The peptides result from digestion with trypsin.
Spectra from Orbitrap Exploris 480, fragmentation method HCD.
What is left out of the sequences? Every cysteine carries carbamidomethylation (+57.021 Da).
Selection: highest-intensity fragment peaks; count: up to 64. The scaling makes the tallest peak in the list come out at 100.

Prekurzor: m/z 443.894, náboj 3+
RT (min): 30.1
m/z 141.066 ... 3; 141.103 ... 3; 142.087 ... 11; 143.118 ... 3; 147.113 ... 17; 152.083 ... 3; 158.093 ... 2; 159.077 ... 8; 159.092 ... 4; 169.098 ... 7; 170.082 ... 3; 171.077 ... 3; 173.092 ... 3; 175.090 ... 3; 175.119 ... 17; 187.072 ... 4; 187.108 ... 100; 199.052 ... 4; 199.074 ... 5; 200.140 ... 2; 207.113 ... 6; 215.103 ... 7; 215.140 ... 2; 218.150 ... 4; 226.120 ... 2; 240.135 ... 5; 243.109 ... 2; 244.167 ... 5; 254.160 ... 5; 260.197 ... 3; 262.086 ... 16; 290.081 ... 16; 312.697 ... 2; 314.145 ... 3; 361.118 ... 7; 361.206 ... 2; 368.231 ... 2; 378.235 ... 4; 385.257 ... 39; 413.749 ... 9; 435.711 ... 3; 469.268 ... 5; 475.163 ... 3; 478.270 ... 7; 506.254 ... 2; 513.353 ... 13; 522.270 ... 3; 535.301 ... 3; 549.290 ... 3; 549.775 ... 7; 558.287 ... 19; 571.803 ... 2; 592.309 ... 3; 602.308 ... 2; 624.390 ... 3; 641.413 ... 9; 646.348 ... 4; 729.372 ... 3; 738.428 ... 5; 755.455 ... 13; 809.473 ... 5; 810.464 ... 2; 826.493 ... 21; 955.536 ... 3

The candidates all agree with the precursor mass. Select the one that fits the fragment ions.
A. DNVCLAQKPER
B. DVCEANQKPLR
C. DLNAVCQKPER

B - DVCEANQKPLR. The matched b and y ions number 1 for A, 12 for B and 1 for C.

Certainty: 90%
Labelled peaks: 187.11 a2 | 385.26 y3 | 826.49 y7 | 558.29 y9²⁺ | 175.12 y1 | 262.09 int. CE-CO | 290.08 int. CE | 513.35 y4 | 755.46 y6 | 413.75 y7²⁺ | 641.41 y5 | 549.78 y9-NH3²⁺ | 361.12 int. CEA | 215.10 b2 | 478.27 y8²⁺ | 809.47 y7-NH3 | 469.27 y8-H2O²⁺ | 738.43 y6-NH3 | 378.24 y6²⁺ | 955.54 y8 | 624.39 y5-NH3 | 475.16 int. CEAN | 314.15 int. ANQ | 158.09 y1-NH3 | 368.23 y3-NH3 | 312.70 y5-NH3²⁺ | 243.11 int. NQ